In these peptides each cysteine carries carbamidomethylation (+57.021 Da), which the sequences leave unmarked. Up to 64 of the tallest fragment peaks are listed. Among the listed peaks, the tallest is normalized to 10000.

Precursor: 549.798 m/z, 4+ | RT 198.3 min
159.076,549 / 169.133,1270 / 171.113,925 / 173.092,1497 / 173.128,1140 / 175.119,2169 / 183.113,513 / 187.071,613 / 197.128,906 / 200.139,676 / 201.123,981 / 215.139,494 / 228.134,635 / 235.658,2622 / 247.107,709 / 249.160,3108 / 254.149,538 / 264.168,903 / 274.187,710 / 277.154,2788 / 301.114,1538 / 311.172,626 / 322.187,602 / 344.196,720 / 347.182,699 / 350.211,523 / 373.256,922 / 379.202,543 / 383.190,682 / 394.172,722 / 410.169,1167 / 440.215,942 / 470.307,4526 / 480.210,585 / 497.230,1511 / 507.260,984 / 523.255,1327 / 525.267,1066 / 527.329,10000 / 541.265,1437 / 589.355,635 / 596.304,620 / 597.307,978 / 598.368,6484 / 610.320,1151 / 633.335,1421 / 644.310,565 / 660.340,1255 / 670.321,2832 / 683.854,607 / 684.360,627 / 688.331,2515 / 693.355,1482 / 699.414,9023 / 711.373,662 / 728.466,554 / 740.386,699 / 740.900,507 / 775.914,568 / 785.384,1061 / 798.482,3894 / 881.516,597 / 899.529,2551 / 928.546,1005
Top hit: LYYTFPVGENLTVTAGPVVR
Confidence: 99%
Mods: none
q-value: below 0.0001
Precursor neutral mass: 2195.163 Da
Order not shown by the fragments: L1-Y2, V7-L11
Peak identities: 159.076 int GE-CO; 169.133 int PV-CO; 173.092 int TA; 173.128 int TV-CO; 175.119 y1; 183.113 int TV-H2O; 187.071 int GE; 197.128 int PV; 200.139 int NL-CO; 201.123 int TV; 215.139 int LT; 228.134 int NL; 235.658 y4^2+; 249.160 a2; 254.149 int PVG; 264.168 y5^2+; 274.187 y2; 277.154 b2; 301.114 int GEN; 344.196 int FPV; 350.211 y7^2+; 373.256 y3; 383.190 int PVGE; 440.215 b3; 470.307 y4; 523.255 b4-H2O; 527.329 y5; 541.265 b4; 598.368 y6; 610.320 int PVGENL; 660.340 a5; 670.321 b5-H2O; 688.331 b5; 699.414 y7; 785.384 b6; 798.482 y8; 881.516 y9-H2O; 899.529 y9

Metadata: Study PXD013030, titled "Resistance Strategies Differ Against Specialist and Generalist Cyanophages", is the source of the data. Conditions of this sample: organism: Synechococcus; treatment: cyanophage infection. Protein digestion was performed with trypsin. Spectra were recorded on Q Exactive using HCD fragmentation.